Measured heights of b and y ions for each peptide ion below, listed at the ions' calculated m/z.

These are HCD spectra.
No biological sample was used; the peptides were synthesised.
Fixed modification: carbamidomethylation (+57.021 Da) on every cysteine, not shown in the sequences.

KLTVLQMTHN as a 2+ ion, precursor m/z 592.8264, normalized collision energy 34
133.061 (209) [y1]
242.186 (343) [b2]
270.120 (771) [y2]
343.234 (126) [b3]
371.167 (311) [y3]
372.179 (69) [y6 2+]
442.302 (60) [b4]
502.208 (295) [y4]
526.800 (197) [b9 2+]
555.386 (126) [b5]
630.266 (289) [y5]
743.350 (604) [y6]
814.486 (93) [b7]
842.419 (352) [y7]
915.533 (143) [b8]
943.467 (1000) [y8]
1056.551 (320) [y9]

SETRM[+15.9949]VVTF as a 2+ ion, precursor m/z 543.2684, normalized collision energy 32
166.086 (793) [y1]
217.082 (182) [b2]
267.134 (1000) [y2]
311.137 (198) [b5 2+]
318.130 (15) [b3]
360.671 (167) [b6 2+]
410.205 (30) [b7 2+]
460.729 (166) [b8 2+]
474.231 (74) [b4]
621.266 (232) [b5]
720.334 (710) [b6]
768.407 (12) [y6]
819.403 (927) [b7]
869.455 (71) [y7]
920.451 (248) [b8]

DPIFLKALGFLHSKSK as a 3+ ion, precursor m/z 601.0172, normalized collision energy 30
147.113 (92) [y1]
213.087 (202) [b2]
234.145 (80) [y2]
293.669 (120) [y5 2+]
326.171 (244) [b3]
350.211 (76) [y6 2+]
362.240 (29) [y3]
423.745 (33) [y7 2+]
449.272 (137) [y4]
452.256 (79) [y8 2+]
473.239 (125) [b4]
508.798 (44) [y9 2+]
544.317 (136) [y10 2+]
551.818 (29) [b10 2+]
586.324 (341) [b5]
586.331 (341) [y5]
608.360 (349) [b11 2+]
608.364 (349) [y11 2+]
664.906 (400) [y12 2+]
676.890 (42) [b12 2+]
699.415 (92) [y6]
714.419 (18) [b6]
720.406 (22) [b13 2+]
738.440 (1000) [y13 2+]
784.453 (26) [b14 2+]
785.456 (56) [b7]
794.982 (312) [y14 2+]
827.969 (33) [b15 2+]
843.509 (37) [y15 2+]
846.483 (37) [y7]
898.540 (15) [b8]
903.505 (117) [y8]
955.561 (42) [b9]
1016.589 (53) [y9]
1087.626 (65) [y10]
1102.630 (52) [b10]
1215.714 (43) [b11]
1215.721 (43) [y11]

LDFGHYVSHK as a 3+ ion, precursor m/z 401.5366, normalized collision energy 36
147.113 (853) [y1]
229.118 (301) [b2]
284.172 (785) [y2]
371.204 (1000) [y3]
385.701 (400) [y6 2+]
414.212 (259) [y7 2+]
470.272 (571) [y4]
487.746 (82) [y8 2+]
545.259 (75) [y9 2+]
570.267 (31) [b5]
633.336 (961) [y5]
770.394 (133) [y6]
827.416 (300) [y7]

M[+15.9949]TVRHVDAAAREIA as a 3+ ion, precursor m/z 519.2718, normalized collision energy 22
203.139 (28) [y2]
249.090 (73) [b2]
321.163 (235) [b5 2+]
370.697 (920) [b6 2+]
428.211 (1000) [b7 2+]
458.248 (162) [y9 2+]
463.729 (481) [b8 2+]
488.283 (43) [y4]
499.248 (303) [b9 2+]
504.260 (70) [b4]
526.778 (65) [y10 2+]
534.766 (54) [b10 2+]
559.320 (240) [y5]
604.828 (112) [y11 2+]
630.357 (303) [y6]
641.319 (458) [b5]
654.363 (239) [y12 2+]
677.338 (72) [b12 2+]
701.394 (439) [y7]
704.886 (73) [y13 2+]
733.880 (174) [b13 2+]
816.421 (678) [y8]
915.489 (42) [y9]

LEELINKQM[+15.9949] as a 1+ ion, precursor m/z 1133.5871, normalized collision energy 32
243.134 (424) [b2]
294.112 (202) [y2]
372.177 (1000) [b3]
422.207 (537) [y3]
485.261 (986) [b4]
536.250 (741) [y4]
598.345 (250) [b5]
649.334 (160) [y5]
712.388 (122) [b6]
762.418 (81) [y6]
840.483 (166) [b7]
891.460 (70) [y7]
968.541 (441) [b8]

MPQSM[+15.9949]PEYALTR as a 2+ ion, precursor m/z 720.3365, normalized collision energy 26
175.119 (175) [y1]
357.159 (146) [b3]
444.191 (74) [b4]
460.288 (86) [y4]
591.227 (239) [b5]
606.290 (140) [y10 2+]
623.351 (94) [y5]
654.816 (1000) [y11 2+]
752.394 (82) [y6]
849.446 (835) [y7]
996.482 (152) [y8]
1083.514 (439) [y9]
1211.573 (146) [y10]

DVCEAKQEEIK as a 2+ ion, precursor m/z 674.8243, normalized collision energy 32
147.113 (359) [y1]
215.103 (205) [b2]
260.197 (391) [y2]
375.133 (205) [b3]
389.239 (72) [y3]
480.708 (24) [b8 2+]
487.761 (13) [y8 2+]
504.176 (118) [b4]
518.282 (85) [y4]
545.229 (28) [b9 2+]
567.777 (1000) [y9 2+]
575.213 (82) [b5]
617.311 (242) [y10 2+]
646.341 (162) [y5]
703.308 (19) [b6]
774.436 (203) [y6]
831.367 (63) [b7]
845.473 (310) [y7]
960.409 (86) [b8]
974.515 (213) [y8]
1089.452 (243) [b9]
1134.546 (263) [y9]
1202.536 (59) [b10]

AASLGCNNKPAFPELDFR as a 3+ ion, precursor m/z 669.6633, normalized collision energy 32
143.081 (263) [b2]
175.119 (90) [y1]
230.114 (329) [b3]
322.187 (943) [y2]
388.701 (375) [y6 2+]
437.214 (54) [y3]
462.235 (29) [y7 2+]
550.298 (179) [y4]
610.327 (38) [y10 2+]
679.341 (113) [y5]
724.370 (50) [y12 2+]
776.394 (913) [y6]
788.336 (25) [b8]
804.385 (127) [y13 2+]
832.896 (503) [y14 2+]
889.438 (196) [y15 2+]
923.462 (161) [y7]
932.954 (264) [y16 2+]
968.473 (29) [y17 2+]
994.499 (118) [y8]
1091.552 (1000) [y9]
1219.647 (54) [y10]
1231.589 (38) [b12]

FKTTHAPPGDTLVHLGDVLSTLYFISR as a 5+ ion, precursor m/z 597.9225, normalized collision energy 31
175.119 (70) [y1]
261.655 (47) [y4 2+]
262.151 (138) [y2]
276.171 (30) [b2]
308.166 (21) [b5 2+]
343.187 (81) [y5 2+]
343.685 (64) [b6 2+]
375.235 (362) [y3]
392.211 (34) [b7 2+]
399.729 (6) [y6 2+]
440.737 (6) [b8 2+]
469.248 (8) [b9 2+]
501.597 (18) [b14 3+]
522.303 (730) [y4]
526.762 (27) [b10 2+]
539.291 (25) [b15 3+]
577.285 (28) [b11 2+]
596.641 (341) [b17 3+]
615.325 (47) [b5]
629.664 (271) [b18 3+]
633.828 (35) [b12 2+]
667.358 (60) [b19 3+]
683.362 (30) [b13 2+]
685.367 (1000) [y5]
686.362 (650) [b6]
696.369 (24) [b20 3+]
751.891 (55) [b14 2+]
783.415 (9) [b7]
798.451 (136) [y6]
808.433 (52) [b15 2+]
836.944 (19) [b16 2+]
894.457 (270) [b17 2+]
899.499 (50) [y7]
943.992 (480) [b18 2+]
986.531 (71) [y8]
1000.534 (127) [b19 2+]
1044.050 (28) [b20 2+]
1052.516 (8) [b10]
1094.573 (40) [b21 2+]
1151.115 (7) [b22 2+]
1365.716 (18) [b13]

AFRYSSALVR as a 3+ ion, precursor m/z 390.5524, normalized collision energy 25
175.119 (195) [y1]
188.111 (15) [b3 2+]
194.139 (106) [y3 2+]
219.113 (25) [b2]
229.658 (42) [y4 2+]
269.642 (9) [b4 2+]
273.174 (23) [y5 2+]
274.187 (601) [y2]
313.158 (36) [b5 2+]
316.690 (1) [y6 2+]
356.674 (25) [b6 2+]
375.214 (102) [b3]
387.271 (1000) [y3]
392.193 (15) [b7 2+]
448.735 (1) [b8 2+]
458.309 (553) [y4]
476.272 (510) [y8 2+]
538.277 (67) [b4]
545.341 (340) [y5]
549.806 (757) [y9 2+]
625.309 (132) [b5]
632.373 (51) [y6]
712.341 (225) [b6]
783.378 (195) [b7]
795.436 (16) [y7]
896.462 (12) [b8]

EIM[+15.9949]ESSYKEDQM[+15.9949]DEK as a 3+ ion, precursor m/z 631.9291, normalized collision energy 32
147.113 (262) [y1]
243.134 (126) [b2]
276.155 (595) [y2]
390.169 (49) [b3]
391.182 (121) [y3]
519.724 (213) [y8 2+]
538.218 (92) [y4]
601.256 (182) [y9 2+]
644.772 (359) [y10 2+]
666.276 (172) [y5]
688.288 (1000) [y11 2+]
752.809 (802) [y12 2+]
781.303 (268) [y6]
826.327 (652) [y13 2+]
910.346 (318) [y7]
1038.441 (152) [y8]
1201.504 (27) [y9]
1375.568 (31) [y11]